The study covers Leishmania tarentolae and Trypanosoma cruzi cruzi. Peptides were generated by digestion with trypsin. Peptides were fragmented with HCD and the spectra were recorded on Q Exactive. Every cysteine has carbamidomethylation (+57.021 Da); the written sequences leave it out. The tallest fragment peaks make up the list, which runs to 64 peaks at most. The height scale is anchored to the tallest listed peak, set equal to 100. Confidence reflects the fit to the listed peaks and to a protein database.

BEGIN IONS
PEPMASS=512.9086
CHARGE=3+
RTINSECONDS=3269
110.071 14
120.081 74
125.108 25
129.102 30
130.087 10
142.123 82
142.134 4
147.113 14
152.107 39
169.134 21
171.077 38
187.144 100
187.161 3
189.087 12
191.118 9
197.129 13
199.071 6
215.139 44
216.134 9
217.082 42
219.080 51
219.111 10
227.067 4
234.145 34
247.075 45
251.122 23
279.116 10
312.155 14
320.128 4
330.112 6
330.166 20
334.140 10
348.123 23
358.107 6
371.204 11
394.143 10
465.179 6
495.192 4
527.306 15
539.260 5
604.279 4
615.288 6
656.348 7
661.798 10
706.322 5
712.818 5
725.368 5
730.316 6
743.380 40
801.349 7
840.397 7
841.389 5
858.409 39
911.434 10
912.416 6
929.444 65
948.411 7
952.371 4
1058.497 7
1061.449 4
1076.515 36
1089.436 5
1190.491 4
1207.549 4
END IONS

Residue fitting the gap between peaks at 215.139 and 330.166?
Observed 115.027, residue mass 115.027, matched to aspartate (D).

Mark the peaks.
a2 187.144, F immonium 120.081, y8 929.444, int DM-CO 219.080, int DM 247.075, b2 215.139, int TD 217.082, y6 743.380, y7 858.409, y9 1076.515, y2 234.145, y1-H2O 129.102, int MF-CO 251.122, int TDM 348.123, b3 330.166, y4 527.306, y1 147.113, b3-H2O 312.155, H immonium 110.071, b2-H2O 197.129, int TD-CO 189.087, y3 371.204, y8-H2O 911.434, int MF 279.116, int DMF 394.143, int FA 219.111, int FAD 334.140, y11++ 661.798, y1-NH3 130.087, y2-H2O 216.134, int FA-CO 191.118, y5 656.348, y7-H2O 840.397, y9-H2O 1058.497, int DMFA 465.179, int TDM-H2O 330.112, y8-NH3 912.416, int TD-H2O 199.071, y7-NH3 841.389, y6-H2O 725.368, y10++ 604.279, int TDMF 495.192, y10 1207.549

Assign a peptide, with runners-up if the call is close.
LTDMFADSERHSK [0.99]

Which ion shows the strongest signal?
m/z 187.144 is labelled a2, which refers to the first 2 residues (LT), charge 1+, minus CO.

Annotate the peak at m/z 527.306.
Peak at m/z 527.306, assigned y4: the last 4 residues (RHSK), charge 1+.

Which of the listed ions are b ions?
b2 and b3.